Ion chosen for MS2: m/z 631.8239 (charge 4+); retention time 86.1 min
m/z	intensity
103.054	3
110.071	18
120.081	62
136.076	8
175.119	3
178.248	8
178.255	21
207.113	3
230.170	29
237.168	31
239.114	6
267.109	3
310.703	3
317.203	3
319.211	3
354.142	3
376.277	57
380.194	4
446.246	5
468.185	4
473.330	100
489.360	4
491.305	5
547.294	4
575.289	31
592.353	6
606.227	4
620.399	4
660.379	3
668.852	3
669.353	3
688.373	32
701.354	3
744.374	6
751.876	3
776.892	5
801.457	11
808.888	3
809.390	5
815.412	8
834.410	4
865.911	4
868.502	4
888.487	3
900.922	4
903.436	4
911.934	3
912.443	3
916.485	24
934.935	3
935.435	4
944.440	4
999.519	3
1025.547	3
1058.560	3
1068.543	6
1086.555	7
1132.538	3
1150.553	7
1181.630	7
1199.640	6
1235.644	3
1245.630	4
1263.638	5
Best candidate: (+229.16)-SEELLDM(+15.99)SIHTDNSSFPK(+229.16) - 99%
Modified residues: a TMT 6/10/11-plex tag on the N-terminus, oxidation on M7 and a TMT 6/10/11-plex tag on K18 | Monoisotopic mass: 2523.2569 Da | Precursor mass error: +3.8 ppm | Matched intensity: 77% | Cleavages seen: 13 of 17 | Neutral mass: 2523.266 Da | Termini: one end was not made by the enzyme
Annotated peaks: 110.071 (imm(H)), 120.081 (imm(F)), 230.170 (whole tag), 237.168 (y2²⁺), 239.114 (HT internal), 310.703 (y3²⁺), 317.203 (b1), 354.142 (HTD internal), 376.277 (y1), 446.246 (b2), 468.185 (HTDN internal), 473.330 (y2), 547.294 (a3), 575.289 (b3), 620.399 (y3), 660.379 (a4), 688.373 (b4), 801.457 (b5), 808.888 (b12²⁺), 809.390 (b12²⁺ isotope), 865.911 (b13²⁺), 888.487 (a6), 900.922 (b14-NH3²⁺), 916.485 (b6), 999.519 (b7-CH4SO), 1086.555 (b8-CH4SO), 1132.538 (b8-H2O), 1150.553 (b8), 1199.640 (b9-CH4SO), 1235.644 (a9), 1245.630 (b9-H2O), 1263.638 (b9)

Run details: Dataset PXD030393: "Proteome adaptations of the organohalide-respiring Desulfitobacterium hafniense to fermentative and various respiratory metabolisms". Sample: Desulfitobacterium hafniense DCB-2. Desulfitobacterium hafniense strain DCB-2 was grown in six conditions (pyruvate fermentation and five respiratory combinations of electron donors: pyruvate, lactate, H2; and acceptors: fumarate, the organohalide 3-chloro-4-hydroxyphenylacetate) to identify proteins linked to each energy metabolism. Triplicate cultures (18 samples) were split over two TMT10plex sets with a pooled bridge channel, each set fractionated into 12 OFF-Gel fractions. Recorded for this sample: strain: DCB-2; material: cells; extract: OFF-Gel peptide fraction; fraction: 01. Proteins were cut into peptides with trypsin. Recorded with HCD fragmentation (instrument: Orbitrap Fusion Lumos).